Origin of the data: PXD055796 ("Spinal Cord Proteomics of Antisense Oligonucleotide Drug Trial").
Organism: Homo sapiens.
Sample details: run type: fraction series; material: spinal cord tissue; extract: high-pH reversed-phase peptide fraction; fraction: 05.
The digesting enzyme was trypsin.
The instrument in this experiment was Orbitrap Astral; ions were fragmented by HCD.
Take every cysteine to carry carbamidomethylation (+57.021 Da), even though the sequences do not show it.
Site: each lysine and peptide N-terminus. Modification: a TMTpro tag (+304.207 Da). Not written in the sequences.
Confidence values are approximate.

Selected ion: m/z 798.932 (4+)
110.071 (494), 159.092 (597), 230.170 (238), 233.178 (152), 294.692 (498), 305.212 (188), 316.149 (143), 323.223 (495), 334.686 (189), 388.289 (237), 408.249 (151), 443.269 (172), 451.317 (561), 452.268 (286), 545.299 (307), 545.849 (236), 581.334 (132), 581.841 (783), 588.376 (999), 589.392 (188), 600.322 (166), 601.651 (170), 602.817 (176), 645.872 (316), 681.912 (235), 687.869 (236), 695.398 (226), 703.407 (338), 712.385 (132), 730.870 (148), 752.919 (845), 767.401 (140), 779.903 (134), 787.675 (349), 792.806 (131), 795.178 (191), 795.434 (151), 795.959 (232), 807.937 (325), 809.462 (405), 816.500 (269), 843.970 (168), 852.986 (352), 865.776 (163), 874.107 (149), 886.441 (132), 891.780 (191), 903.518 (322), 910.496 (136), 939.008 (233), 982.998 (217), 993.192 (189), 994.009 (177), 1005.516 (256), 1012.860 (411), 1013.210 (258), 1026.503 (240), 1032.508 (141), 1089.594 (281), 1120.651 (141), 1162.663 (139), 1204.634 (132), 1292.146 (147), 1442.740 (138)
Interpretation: KYFDQVDISNGLDWSLDHK 0.99
Mods: only the fixed ones
Calculated mass: 3191.7073 Da
Intensity explained: 54%
Cleavages seen: 14 of 18
Source protein: Regucalcin (RGN, Q15493)
Protein's organism: Homo sapiens
Observed mass: 3191.699 Da
Assigned peaks:
588.376 → y2
752.919 → b7 2+
581.841 → b4 2+
159.092 → imm(W)
451.317 → y1
294.692 → y2 2+
110.071 → imm(H)
809.462 → b8 2+
852.986 → b9 2+
703.407 → y3
903.518 → y5
645.872 → b5 2+
545.299 → y6 2+
452.268 → y5 2+
1089.594 → y6
816.500 → y4
687.869 → y9 2+
695.398 → b6 2+
305.212 → intact tag
602.817 → y7 2+
843.970 → b9-H2O 2+
316.149 → int(DIS)
1162.663 → b4
779.903 → y11-NH3 2+
1204.634 → y7